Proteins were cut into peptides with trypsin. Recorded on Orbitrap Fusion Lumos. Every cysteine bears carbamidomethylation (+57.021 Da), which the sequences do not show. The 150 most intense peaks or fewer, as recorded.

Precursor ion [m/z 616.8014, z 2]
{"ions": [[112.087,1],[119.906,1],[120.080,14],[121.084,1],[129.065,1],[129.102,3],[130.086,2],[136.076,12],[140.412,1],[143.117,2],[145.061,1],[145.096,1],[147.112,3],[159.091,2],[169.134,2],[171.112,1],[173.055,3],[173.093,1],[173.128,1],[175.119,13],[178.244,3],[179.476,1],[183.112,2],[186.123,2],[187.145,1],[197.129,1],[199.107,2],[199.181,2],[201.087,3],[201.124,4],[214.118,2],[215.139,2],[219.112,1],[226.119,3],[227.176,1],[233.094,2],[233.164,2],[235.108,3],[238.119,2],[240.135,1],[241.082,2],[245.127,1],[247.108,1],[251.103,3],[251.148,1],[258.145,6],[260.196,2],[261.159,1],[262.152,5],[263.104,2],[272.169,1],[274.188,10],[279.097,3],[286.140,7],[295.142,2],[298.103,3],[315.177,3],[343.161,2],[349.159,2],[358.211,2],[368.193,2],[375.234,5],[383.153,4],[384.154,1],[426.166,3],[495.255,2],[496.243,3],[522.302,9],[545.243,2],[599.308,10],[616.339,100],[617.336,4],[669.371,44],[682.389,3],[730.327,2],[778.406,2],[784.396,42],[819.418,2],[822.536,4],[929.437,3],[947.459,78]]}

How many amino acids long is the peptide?
10 residues.

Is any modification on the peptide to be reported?
No reportable modification.

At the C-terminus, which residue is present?
R, arginine.

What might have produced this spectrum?
DGIYDFFISR
Estimated confidence: 0.99

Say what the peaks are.
R-NH3 immonium 112.087, F immonium 120.080, F immonium isotope 121.084, Y immonium 136.076, int(GI-CO) 143.117, a2 145.061, int(GI) 171.112, b2 173.055, int(IS-CO) 173.128, y1 175.119, int(IS-H2O) 183.112, int(IS) 201.124, int(FI-CO) 233.164, int(DF-CO) 235.108, y2-NH3 245.127, int(YD-CO) 251.103, a3 258.145, int(FI) 261.159, y2 262.152, int(DF) 263.104, int(YD) 279.097, b3 286.140, int(FF) 295.142, y3-NH3 358.211, y3 375.234, int(YDF) 426.166, y4 522.302, y5 669.371, y6 784.396, y7 947.459

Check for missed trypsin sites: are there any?
It has none.